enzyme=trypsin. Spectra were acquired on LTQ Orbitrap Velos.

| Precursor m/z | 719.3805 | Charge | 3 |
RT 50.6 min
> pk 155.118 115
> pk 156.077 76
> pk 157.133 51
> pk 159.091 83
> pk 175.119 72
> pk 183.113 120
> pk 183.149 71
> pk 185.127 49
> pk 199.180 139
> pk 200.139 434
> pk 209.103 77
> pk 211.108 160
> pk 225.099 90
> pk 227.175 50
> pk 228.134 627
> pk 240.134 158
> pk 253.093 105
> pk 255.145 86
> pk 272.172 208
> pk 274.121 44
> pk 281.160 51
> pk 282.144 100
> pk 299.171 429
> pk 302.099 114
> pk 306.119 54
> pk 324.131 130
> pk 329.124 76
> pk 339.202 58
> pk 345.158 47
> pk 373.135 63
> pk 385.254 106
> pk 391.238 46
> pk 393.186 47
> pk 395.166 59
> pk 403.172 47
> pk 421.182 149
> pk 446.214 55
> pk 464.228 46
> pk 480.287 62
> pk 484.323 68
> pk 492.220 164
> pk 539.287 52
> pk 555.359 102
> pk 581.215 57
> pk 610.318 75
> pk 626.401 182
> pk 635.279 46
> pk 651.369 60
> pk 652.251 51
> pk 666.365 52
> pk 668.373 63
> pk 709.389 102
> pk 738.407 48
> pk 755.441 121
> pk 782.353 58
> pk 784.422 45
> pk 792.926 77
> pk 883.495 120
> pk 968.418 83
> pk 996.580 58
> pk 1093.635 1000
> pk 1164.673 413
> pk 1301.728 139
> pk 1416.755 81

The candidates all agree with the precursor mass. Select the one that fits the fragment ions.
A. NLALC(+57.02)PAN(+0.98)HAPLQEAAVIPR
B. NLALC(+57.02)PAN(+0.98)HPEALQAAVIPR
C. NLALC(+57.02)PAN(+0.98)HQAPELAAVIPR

A

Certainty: very likely
Fragment assignments: 1093.635 (y10+); 228.134 (b2+); 200.139 (a2+); 299.171 (b3+); 1164.673 (y11+); 272.172 (y2+); 626.401 (y6+); 492.220 (internal PAN(+0.98)HA); 211.108 (b2-NH3+); 421.182 (internal PAN(+0.98)H); 1301.728 (y12+); 324.131 (internal AN(+0.98)H); 755.441 (y7+); 883.495 (y8+); 385.254 (y3+); 253.093 (internal N(+0.98)H); 555.359 (y5+); 282.144 (b3-NH3+); 225.099 (internal N(+0.98)H-CO); 255.145 (y2-NH3+); 1416.755 (y13+); 792.926 (y15++); 209.103 (internal HA); 610.318 (internal PLQEAA); 175.119 (y1+); 484.323 (y4+); 651.369 (y12++); 395.166 (internal AN(+0.98)HA); 996.580 (y9+); 339.202 (internal PLQ); 281.160 (b3-H2O+); 157.133 (internal LA-CO); 185.127 (internal LA); 738.407 (y7-NH3+); 345.158 (internal ALC(+57.02)); 784.422 (y15-NH3++); 274.121 (internal LC(+57.02))